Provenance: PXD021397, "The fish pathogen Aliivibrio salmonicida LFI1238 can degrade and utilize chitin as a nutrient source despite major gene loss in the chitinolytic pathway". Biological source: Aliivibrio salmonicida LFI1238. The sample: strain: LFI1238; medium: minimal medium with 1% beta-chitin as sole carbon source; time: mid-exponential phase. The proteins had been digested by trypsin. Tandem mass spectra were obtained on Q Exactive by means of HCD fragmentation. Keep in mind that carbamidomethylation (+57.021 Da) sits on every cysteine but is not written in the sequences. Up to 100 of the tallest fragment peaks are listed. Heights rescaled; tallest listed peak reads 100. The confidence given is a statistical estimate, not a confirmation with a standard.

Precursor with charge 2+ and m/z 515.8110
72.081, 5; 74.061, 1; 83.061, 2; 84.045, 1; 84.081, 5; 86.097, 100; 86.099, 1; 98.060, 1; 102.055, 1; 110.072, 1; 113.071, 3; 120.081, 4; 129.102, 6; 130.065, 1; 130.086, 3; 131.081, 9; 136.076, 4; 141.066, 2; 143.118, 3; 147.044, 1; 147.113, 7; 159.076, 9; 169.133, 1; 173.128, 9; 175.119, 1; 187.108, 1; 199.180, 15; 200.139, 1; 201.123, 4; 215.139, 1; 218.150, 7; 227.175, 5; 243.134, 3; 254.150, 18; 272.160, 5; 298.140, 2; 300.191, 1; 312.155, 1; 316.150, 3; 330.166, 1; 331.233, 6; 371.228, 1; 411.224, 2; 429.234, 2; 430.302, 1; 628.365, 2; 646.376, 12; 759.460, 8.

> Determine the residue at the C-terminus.
Lysine, written K.

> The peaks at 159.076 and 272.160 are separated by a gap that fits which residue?
A residue mass of 113.084, that of leucine or isoleucine (L/I), matches the observed gap of 113.084.

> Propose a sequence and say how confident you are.
ASLLESVLAK
Confidence: 99%

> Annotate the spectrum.
86.097 = Imm-L/I | 254.150 = b3-H2O+ | 199.180 = internal-LL-CO | 646.376 = y6+ | 131.081 = a2+ | 159.076 = b2+ | 759.460 = y7+ | 218.150 = y2+ | 147.113 = y1+ | 129.102 = y1-H2O+ | 331.233 = y3+ | 84.081 = Imm-K-NH3 | 272.160 = b3+ | 227.175 = internal-LL | 72.081 = Imm-V | 201.123 = y2-NH3+ | 130.086 = y1-NH3+ | 316.150 = internal-ESV | 243.134 = internal-LE | 298.140 = internal-ESV-H2O | 141.066 = b2-H2O+ | 429.234 = internal-LESV | 628.365 = y6-H2O+ | 215.139 = internal-LE-CO | 300.191 = internal-SVL | 200.139 = y2-H2O+ | 430.302 = y4+ | 330.166 = internal-LES | 102.055 = Imm-E | 84.045 = Imm-E-H2O | 187.108 = internal-SV | 312.155 = internal-LES-H2O | 371.228 = y7-H2O++

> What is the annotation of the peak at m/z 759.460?
m/z 759.460 is identified as y7+, representing the last 7 residues (LESVLAK), charge 1+.

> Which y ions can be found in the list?
y1, y2, y3, y4, y6 and y7.

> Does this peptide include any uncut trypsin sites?
It has none.

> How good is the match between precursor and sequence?
With a calculated m/z of 515.8108, the error comes to +0.4 ppm.